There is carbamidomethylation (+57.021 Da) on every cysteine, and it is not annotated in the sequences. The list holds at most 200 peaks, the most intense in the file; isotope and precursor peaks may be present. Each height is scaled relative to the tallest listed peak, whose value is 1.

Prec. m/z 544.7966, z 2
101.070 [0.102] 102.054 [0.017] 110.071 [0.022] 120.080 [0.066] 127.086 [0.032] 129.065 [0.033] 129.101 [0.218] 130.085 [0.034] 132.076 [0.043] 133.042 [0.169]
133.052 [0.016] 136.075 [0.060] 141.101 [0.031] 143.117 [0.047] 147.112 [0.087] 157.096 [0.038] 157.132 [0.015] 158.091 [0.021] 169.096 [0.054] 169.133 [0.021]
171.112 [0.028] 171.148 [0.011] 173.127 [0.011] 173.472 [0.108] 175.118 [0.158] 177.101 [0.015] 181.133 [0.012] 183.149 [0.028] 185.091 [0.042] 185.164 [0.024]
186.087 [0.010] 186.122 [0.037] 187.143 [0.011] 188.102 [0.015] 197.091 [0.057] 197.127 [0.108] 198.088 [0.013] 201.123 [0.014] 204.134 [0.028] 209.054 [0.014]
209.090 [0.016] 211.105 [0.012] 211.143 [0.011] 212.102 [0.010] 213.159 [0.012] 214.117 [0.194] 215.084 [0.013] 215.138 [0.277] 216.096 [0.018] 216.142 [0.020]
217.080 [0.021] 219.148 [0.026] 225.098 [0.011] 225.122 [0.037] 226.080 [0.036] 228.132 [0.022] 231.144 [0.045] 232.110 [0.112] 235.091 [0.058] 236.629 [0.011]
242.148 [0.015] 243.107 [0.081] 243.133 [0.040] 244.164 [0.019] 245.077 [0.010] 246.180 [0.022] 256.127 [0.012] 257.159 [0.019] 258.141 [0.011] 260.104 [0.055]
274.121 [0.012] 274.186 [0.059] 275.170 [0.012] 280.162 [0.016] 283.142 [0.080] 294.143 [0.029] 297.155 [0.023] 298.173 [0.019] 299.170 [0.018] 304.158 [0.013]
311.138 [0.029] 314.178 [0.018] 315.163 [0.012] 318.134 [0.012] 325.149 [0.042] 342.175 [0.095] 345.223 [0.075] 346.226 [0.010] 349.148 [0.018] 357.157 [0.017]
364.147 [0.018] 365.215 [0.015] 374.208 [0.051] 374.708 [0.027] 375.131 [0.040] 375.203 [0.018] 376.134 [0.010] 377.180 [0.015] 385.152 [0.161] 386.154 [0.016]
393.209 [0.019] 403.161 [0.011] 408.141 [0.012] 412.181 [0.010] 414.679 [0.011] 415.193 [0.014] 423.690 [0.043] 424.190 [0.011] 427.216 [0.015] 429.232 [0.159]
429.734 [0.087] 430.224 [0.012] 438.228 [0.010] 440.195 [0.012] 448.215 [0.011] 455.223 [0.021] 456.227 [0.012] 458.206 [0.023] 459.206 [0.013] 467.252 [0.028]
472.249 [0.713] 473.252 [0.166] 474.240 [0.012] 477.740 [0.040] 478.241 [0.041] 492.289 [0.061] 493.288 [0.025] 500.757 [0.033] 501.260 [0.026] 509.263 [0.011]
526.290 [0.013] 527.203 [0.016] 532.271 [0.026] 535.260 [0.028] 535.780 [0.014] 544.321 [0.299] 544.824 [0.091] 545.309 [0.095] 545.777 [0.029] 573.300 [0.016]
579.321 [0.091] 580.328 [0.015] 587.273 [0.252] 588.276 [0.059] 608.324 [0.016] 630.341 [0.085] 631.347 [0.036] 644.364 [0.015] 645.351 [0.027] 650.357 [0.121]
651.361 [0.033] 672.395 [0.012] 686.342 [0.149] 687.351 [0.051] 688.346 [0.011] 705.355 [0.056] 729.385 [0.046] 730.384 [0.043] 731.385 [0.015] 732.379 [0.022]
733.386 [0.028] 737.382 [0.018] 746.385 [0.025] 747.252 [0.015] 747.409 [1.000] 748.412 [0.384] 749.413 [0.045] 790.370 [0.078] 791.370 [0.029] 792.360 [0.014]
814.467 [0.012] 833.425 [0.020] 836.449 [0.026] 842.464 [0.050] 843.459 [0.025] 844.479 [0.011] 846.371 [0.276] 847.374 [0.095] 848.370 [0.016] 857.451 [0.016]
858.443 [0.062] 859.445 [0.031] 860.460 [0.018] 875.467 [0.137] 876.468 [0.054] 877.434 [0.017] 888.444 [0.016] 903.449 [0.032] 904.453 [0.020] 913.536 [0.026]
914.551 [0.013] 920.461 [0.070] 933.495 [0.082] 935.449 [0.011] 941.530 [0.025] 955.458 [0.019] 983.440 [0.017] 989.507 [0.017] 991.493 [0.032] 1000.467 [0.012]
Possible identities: {"VNQPASFAVR": 0.99}
Mods: none
Elemental formula: C48H77N15O14
Monoisotopic mass: 1087.5774 Da
Mass error: +1.1 ppm
Backbone bonds with an ion: 9 of 9
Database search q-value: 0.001
Organism: Labeo rohita
Termini: one end was not made by the enzyme
Order taken from the database: none
Peak identities: 175.12 [y1], 274.19 [y2], 345.22 [y3], 492.29 [y4], 579.32 [y5], 650.36 [y6], 747.41 [y7], 374.21 [y7++], 875.47 [y8], 989.51 [y9], 214.12 [b2], 342.18 [b3], 158.09 [y1-NH3], 257.16 [y2-NH3], 857.45 [y8-H2O], 858.44 [y8-NH3], 429.23 [y8-H2O++], 197.09 [b2-NH3], 325.15 [b3-NH3], 186.12 [a2], 314.18 [a3], 256.13 [int(PAS)], 297.16 [int(QPA)], 377.18 [int(ASFA)], 573.30 [int(PASFAV)], 101.07 [imm Q], 120.08 [imm F], 346.23 [y3 isotope], 374.71 [y7++ isotope], 429.73 [y8-H2O++ isotope], 493.29 [y4 isotope], 580.33 [y5 isotope], 651.36 [y6 isotope], 748.41 [y7 isotope], 749.41 [y7 2nd isotope], 859.45 [y8-NH3 isotope], 876.47 [y8 isotope]

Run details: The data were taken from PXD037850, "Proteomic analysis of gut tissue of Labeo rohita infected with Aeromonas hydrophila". The biological material was derived from Labeo rohita. Sample details: material: intestine tissue; treatment: vehicle (PBS injection); time: 48 hours post infection. Digestion was done with trypsin. MS/MS on Orbitrap Fusion, fragmentation by HCD.